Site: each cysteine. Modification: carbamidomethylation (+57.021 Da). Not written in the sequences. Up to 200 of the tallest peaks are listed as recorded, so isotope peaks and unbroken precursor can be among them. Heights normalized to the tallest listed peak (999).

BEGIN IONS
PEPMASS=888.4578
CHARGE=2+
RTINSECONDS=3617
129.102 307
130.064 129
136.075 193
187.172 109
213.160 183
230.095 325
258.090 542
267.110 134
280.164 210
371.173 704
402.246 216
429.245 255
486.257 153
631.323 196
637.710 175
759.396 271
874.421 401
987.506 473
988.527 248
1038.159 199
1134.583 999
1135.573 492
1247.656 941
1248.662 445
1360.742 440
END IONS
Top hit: SAPCIIFIDEIDAVGR (confidence 0.90)
Precursor error: +4.9 ppm; Bond coverage: 7 of 15; Species: Pseudoramibacter alactolyticus; Order not fixed by the main ion series: S1-C4, E10-D12, A13-R16
Interpreted peaks: 1134.583 is y10, 1247.656 is y11, 371.173 is internal-PCI, 258.090 is internal-PC, 987.506 is y9, 1248.662 is y11 M+1, 1360.742 is y12, 874.421 is y8, 230.095 is internal-PC-CO, 759.396 is y7, 402.246 is y4, 631.323 is internal-PCIIF

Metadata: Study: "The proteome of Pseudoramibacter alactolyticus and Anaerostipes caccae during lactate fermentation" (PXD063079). The study's record names Anaerostipes caccae and Pseudoramibacter alactolyticus. The sample: material: cells; time: mid-exponential phase. Peptides were produced with trypsin as the protease. Precursors were fragmented using HCD; instrument: Q Exactive.